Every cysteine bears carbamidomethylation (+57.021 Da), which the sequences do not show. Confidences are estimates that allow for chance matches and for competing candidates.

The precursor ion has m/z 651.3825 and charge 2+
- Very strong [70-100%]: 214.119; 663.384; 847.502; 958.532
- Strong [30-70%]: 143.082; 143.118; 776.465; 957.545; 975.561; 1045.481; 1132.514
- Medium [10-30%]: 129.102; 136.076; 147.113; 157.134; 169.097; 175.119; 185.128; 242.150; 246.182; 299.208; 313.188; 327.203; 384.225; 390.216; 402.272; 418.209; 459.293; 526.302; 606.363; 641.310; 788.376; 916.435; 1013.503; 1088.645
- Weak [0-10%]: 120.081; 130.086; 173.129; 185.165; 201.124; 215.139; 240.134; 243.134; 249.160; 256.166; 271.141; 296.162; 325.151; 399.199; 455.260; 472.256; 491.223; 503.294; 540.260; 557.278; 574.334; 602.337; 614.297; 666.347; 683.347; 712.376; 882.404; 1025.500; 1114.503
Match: AAAIQALGFGGVVK - firm, 99%
PTMs: none | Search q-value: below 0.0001 | From protein: Amine oxidase domain-containing protein (g.29359, A0A1B6FJZ1) | Position in protein: 281-294 | Observed mass: 1300.750 Da
Labelled peaks:
mz,ion
847.50,y9
214.12,b3
663.38,y7
958.53,y10-NH3
975.56,y10
776.47,y8
143.08,b2
299.21,a4
459.29,y5
157.13,internal AI-CO
313.19,internal AIQ
606.36,y6
246.18,y2
327.20,b4
147.11,y1
1088.65,y11
185.13,internal AI
242.15,internal IQ
526.30,b6
402.27,y4
384.23,internal AAIQ
129.10,y1-H2O
120.08,immonium F
455.26,b5
256.17,internal AAI
130.09,y1-NH3

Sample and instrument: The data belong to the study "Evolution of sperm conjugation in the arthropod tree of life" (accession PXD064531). Recorded for this sample: organism: Cuerna striata; material: spermatostyles (pooled from several males); extract: SDS-PAGE gel slice, in-gel tryptic digest; fraction: gel slice 3. Enzyme used for proteolysis: trypsin. Analysis was carried out on Orbitrap Fusion Lumos.